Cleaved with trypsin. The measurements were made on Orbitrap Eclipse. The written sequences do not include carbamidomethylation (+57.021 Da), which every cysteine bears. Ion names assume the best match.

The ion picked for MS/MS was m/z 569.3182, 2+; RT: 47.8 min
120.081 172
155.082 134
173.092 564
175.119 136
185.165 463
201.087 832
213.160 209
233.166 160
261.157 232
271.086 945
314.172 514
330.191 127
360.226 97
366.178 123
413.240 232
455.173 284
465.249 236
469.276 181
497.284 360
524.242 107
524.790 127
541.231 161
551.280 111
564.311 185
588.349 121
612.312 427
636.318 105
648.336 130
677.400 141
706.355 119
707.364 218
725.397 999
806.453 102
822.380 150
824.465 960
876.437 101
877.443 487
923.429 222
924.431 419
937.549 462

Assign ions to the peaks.
261.157 y2 +NK, 360.226 y3 +V, 497.284 y4 +H, 612.312 y5 +D, 725.397 y6 +L, 824.465 y7 +V, 937.549 y8 +I, 469.276 y8++, 201.087 b2 +AE, 314.172 b3 +I, 413.240 b4 +V, 806.453 y7-H2O, 524.790 y9-H2O++, 173.092 a2, 185.165 IV-CO internal, 213.160 IV internal, 366.178 LDH internal, 465.249 VLDH internal

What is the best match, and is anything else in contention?
1. AEIVLDHVNK	very strong

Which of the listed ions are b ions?
b2, b3 and b4.

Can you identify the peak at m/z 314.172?
The signal at m/z 314.172 corresponds to b3, namely the first 3 residues (AEI), charge 1+.

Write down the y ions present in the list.
y2, y3, y4, y5, y6, y7 and y8.